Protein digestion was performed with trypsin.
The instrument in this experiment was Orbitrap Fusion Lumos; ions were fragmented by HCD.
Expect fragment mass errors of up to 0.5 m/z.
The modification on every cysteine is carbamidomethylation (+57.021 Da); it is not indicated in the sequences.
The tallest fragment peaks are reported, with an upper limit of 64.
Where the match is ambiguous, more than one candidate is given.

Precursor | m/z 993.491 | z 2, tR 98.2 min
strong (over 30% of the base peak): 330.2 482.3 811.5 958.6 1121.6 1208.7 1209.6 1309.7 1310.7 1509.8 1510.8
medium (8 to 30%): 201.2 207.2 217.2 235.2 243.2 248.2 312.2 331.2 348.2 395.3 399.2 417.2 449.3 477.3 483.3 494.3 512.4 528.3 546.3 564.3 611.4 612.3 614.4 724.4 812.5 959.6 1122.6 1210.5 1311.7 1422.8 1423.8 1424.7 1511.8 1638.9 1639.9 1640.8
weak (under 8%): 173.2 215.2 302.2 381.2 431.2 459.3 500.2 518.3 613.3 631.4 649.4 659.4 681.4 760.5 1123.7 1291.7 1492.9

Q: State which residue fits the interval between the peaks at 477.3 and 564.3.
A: Difference 87.0, in line with serine (S) (residue mass 87.0).

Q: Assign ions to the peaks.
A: y_2 +TK at 248.2; y_3 +F at 395.3; y_4 +S at 482.3; y_5 +E at 611.4; y_6 +I at 724.4; y_7 +S at 811.5; y_8 +F at 958.6; y_9 +Y at 1121.6; y_10 +S at 1208.7; y_11 +T at 1309.7; y_12 +L at 1422.8; y_13 +S at 1509.8; y_14 +E at 1638.9; b_2 +FS at 235.2; b_3 +L at 348.2; b_4 +E at 477.3; b_5 +S at 564.3; y_11-H2O at 1291.7; y_13-NH3 at 1492.9; b_2-H2O at 217.2; b_3-H2O at 330.2; b_4-H2O at 459.3; b_5-H2O at 546.3; b_6-H2O at 659.4; b_7-H2O at 760.5; a_2 at 207.2; a_4 at 449.3; a_6 at 649.4; y_4 isotope at 483.3; y_5 isotope at 612.3; y_7 isotope at 812.5; y_8 isotope at 959.6; y_9 isotope at 1122.6; y_10 isotope at 1209.6; y_11 isotope at 1310.7; y_12 isotope at 1423.8; y_13 isotope at 1510.8; y_14 isotope at 1639.9

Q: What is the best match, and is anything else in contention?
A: FSLESLTSYFSIESFTK [0.99]

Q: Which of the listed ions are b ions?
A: b2, b3, b4 and b5.